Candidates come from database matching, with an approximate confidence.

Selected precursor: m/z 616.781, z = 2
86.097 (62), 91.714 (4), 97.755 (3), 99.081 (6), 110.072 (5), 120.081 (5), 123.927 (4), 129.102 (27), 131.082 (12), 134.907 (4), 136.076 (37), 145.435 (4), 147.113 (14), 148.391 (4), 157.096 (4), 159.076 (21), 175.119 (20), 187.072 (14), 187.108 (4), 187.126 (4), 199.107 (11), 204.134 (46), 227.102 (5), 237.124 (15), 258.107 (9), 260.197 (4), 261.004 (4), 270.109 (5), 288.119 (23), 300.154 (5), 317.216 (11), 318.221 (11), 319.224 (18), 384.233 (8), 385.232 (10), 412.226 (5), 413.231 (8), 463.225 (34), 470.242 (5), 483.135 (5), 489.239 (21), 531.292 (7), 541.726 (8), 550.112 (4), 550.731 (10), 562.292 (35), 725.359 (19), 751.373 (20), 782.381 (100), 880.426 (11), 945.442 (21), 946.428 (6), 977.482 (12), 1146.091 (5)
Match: ADTYGYVSSNR
Conf.: likely, 75%
Other candidates: TDAYGYVSSNR (long shot, 25%)
The fragments do not clearly separate these candidates.
Fragment matches (top candidate): {"imm Y": 136.076, "a2": 159.076, "y1": 175.119, "b2": 187.072, "VS internal": 187.108, "b3-18": 270.109, "b3": 288.119, "y4": 463.225, "y5": 562.292, "y6": 725.359, "y7": 782.381, "y8": 945.442}

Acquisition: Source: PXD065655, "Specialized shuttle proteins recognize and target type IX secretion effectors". Biological source: Flavobacterium johnsoniae. Proteins were cut into peptides with trypsin. Acquisition was done on Q Exactive Plus. Fragment peaks have been charge-reduced to 1+ wherever their charge could be determined.